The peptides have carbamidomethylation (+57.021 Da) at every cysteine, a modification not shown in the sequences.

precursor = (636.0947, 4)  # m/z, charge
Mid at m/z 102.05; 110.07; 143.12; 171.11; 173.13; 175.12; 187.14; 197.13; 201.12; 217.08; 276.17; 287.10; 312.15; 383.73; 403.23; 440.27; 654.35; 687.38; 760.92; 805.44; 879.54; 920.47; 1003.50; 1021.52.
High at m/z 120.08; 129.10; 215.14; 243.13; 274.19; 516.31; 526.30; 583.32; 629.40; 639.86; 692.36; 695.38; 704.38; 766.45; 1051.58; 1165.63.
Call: FKELSSIDTLEINGDIHLLEVR
ID confidence: 0.98
PTMs: none
Chemical formula: C113H185N29O37
Theoretical neutral mass: 2540.3486 Da
Cleavages seen: 16 of 21
Protein's organism: Homo sapiens
Observed mass: 2540.350 Da
Fragment ions: [(175.12, "y1"), (274.19, "y2"), (403.23, "y3"), (516.31, "y4"), (629.40, "y5"), (766.45, "y6"), (383.73, "y6++"), (879.54, "y7"), (440.27, "y7++"), (1051.58, "y9"), (526.30, "y9++"), (1165.63, "y10"), (583.32, "y10++"), (639.86, "y11++"), (704.38, "y12++"), (760.92, "y13++"), (276.17, "b2"), (692.36, "b6"), (805.44, "b7"), (920.47, "b8"), (1021.52, "b9"), (695.38, "y12-H2O++"), (1003.50, "b9-H2O"), (173.13, "internal-LS-CO"), (187.14, "internal-TL-CO"), (197.13, "internal-TL-H2O"), (201.12, "internal-LS"), (215.14, "internal-TL"), (217.08, "internal-DT"), (243.13, "internal-EL"), (287.10, "internal-NGD"), (102.05, "imm(E)"), (110.07, "imm(H)"), (120.08, "imm(F)")]

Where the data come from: The specimen is from Homo sapiens. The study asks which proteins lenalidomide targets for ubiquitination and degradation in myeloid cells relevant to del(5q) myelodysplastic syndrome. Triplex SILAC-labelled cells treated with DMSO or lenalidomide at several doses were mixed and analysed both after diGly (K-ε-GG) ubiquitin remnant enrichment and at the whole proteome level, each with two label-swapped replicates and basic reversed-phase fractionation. Sample details: extract: whole proteome; method: triplex SILAC (light/medium/heavy), basic reversed-phase fractionation, Q Exactive; silac mix: light lenalidomide 1 uM, medium lenalidomide 10 uM, heavy DMSO; fraction: 13. Protease: trypsin. The method of fragmentation was HCD.